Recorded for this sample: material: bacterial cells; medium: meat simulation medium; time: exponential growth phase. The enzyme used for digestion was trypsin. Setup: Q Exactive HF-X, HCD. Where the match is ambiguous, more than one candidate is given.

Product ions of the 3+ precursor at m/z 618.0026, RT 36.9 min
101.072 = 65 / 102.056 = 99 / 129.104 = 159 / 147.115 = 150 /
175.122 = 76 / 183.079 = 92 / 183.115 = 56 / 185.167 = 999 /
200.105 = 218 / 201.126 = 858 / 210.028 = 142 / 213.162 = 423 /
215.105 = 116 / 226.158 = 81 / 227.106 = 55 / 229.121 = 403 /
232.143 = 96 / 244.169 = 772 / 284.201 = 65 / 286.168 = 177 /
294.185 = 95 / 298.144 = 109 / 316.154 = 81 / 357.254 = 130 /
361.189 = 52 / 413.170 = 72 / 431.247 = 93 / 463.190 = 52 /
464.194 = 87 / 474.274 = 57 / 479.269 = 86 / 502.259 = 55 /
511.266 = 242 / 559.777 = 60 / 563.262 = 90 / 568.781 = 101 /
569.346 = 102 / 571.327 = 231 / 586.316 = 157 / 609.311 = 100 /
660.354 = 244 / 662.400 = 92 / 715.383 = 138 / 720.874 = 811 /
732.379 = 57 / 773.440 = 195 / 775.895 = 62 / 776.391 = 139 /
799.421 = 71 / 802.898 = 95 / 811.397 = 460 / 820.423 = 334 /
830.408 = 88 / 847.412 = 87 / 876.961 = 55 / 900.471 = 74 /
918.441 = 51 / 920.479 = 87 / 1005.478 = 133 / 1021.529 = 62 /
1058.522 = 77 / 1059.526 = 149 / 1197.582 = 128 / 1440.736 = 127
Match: VIAQPEADKETTPDIPK (secure)
Theoretical neutral mass: 1850.9626 Da
Bonds covered: 8 of 16
Protein match: DNA-directed RNA polymerase subunit beta' (rpoC, A0A9Q3SUC4)
Organism: Leuconostoc gasicomitatum
Cleavage: one end was not made by the enzyme
Peak assignments:
- immonium Q, 101.072
- immonium E, 102.056
- y1-H2O, 129.104
- y1, 147.115
- a2, 185.167
- int AQ, 200.105
- int DI-CO, 201.126
- b2, 213.162
- y2-H2O, 226.158
- int PE, 227.106
- int DI, 229.121
- y2, 244.169
- b3, 284.201
- int PEA, 298.144
- y3, 357.254
- int PEAD, 413.170
- y13++, 720.874
- y14-H2O++, 775.895
- y14-NH3++, 776.391
- y15++, 820.423
- y16++, 876.961
- y8, 900.471
- y13, 1440.736